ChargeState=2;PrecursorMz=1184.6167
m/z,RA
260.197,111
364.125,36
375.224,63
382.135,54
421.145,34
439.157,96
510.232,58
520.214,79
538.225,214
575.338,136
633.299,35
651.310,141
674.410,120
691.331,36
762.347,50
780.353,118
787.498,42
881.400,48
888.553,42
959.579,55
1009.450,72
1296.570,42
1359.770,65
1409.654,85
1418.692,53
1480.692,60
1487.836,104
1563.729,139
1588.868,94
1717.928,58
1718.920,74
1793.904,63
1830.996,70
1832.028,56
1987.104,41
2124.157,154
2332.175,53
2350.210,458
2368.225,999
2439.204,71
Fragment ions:
260.197 → y2 +LK
375.224 → y3 +D
575.338 → y5 +SI
674.410 → y6 +V
787.498 → y7 +I
959.579 → y9 +AT
1359.770 → y13
1487.836 → y15 +GA
1588.868 → y16 +T
1717.928 → y17 +E
1830.996 → y18 +L
1987.104 → y20 +GV
2124.157 → y21 +H
382.135 → b3 +EDH
439.157 → b4 +G
538.225 → b5 +V
651.310 → b6 +L
780.353 → b7 +E
881.400 → b8 +T
1009.450 → b10 +GA
1296.570 → b13 +SEA
1409.654 → b14 +L
1480.692 → b15 +A
1793.904 → b18 +TIV
364.125 → b3-H2O
421.145 → b4-H2O
520.214 → b5-H2O
633.299 → b6-H2O
762.347 → b7-H2O
1563.729 → b16-H2O
510.232 → a5
2368.225 → prec
1718.920 → y17 M+1
Sequences that fit: {"EDHGVLETGASEALATIVSIDLK": "99%"}
Elemental formula: C102H170N26O38
Calculated mass: 2367.2169 Da
Precursor error: +0.8 ppm
Intensity explained: 82%
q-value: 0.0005
Protein: Peptidase S9 prolyl oligopeptidase catalytic domain-containing protein (NEMVEDRAFT_v1g163628, A7RWV1)
Species: Nematostella vectensis
Residues whose order the peaks leave open: E1-D2, G9-A10, S11-A13, S19-I20, L22-K23

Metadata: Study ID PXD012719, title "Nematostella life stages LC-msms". The sample material stems from Nematostella vectensis. Proteolysis: trypsin. The instrument in this experiment was Q Exactive. Multiply charged fragments may be listed at their singly charged m/z, since the data were charge-deconvoluted.